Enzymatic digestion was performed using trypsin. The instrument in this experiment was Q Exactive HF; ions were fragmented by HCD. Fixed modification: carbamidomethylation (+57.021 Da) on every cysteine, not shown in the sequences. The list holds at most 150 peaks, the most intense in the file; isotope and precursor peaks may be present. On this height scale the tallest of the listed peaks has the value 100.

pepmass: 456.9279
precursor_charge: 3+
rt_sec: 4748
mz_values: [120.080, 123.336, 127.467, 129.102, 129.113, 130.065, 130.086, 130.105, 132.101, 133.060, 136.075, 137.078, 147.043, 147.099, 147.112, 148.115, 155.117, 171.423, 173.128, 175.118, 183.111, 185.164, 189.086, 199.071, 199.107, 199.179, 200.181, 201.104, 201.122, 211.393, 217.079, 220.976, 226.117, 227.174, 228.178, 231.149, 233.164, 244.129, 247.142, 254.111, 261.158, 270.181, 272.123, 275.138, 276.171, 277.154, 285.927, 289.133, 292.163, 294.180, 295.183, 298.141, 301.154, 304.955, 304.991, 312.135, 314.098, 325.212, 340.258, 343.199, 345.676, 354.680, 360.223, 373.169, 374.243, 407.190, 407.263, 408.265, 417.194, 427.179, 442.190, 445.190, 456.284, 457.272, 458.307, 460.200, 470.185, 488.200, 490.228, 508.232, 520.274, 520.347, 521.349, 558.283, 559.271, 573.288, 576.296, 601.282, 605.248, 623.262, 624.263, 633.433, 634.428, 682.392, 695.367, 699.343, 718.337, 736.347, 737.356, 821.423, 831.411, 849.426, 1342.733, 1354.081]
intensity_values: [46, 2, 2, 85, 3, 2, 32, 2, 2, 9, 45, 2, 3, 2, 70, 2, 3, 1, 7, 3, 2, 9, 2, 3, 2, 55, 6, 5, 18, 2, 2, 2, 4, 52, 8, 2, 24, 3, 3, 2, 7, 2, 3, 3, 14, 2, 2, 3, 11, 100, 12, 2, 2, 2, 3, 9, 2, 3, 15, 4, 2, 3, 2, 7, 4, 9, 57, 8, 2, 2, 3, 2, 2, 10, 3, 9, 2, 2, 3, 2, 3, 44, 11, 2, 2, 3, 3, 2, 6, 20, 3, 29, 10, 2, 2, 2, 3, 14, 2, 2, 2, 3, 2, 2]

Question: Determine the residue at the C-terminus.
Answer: Lysine (K)

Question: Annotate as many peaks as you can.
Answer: 147.112 [y1 +K] | 294.180 [y2 +F] | 407.263 [y3 +L] | 520.347 [y4 +I] | 633.433 [y5 +L] | 292.163 [b2 +YK] | 407.190 [b3 +D] | 508.232 [b4 +T] | 623.262 [b5 +N[Deamidated]] | 312.135 [b5^2] | 736.347 [b6 +L] | 849.426 [b7 +L] | 129.102 [y1-H2O] | 130.086 [y1-NH3] | 276.171 [y2-H2O] | 277.154 [y2-NH3] | 275.138 [b2-NH3] | 490.228 [b4-H2O] | 605.248 [b5-H2O] | 718.337 [b6-H2O] | 189.086 [internal-DT-CO] | 199.071 [internal-DT-H2O] | 199.179 [internal-LL-CO] | 217.079 [internal-DT] | 227.174 [internal-LL] | 233.164 [internal-LF-CO] | 244.129 [internal-KD] | 261.158 [internal-LF] | 340.258 [internal-LLI] | 374.243 [internal-ILF] | 445.190 [internal-DTN[Deamidated]L] | 460.200 [internal-KDTN[Deamidated]] | 120.080 [imm F] | 136.075 [imm Y] | 137.078 [imm Y 13C] | 148.115 [y1 13C] | 200.181 [internal-LL-CO 13C] | 228.178 [internal-LL 13C] | 295.183 [y2 13C] | 408.265 [y3 13C] | 521.349 [y4 13C] | 624.263 [b5 13C] | 737.356 [b6 13C]

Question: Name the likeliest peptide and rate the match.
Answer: YKDTN[Deamidated]LLILFK (0.99)

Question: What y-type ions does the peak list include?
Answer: y1, y2, y3, y4 and y5.

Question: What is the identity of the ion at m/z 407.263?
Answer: The peak at m/z 407.263 comes from y3, that is, the last 3 residues (LFK), charge 1+.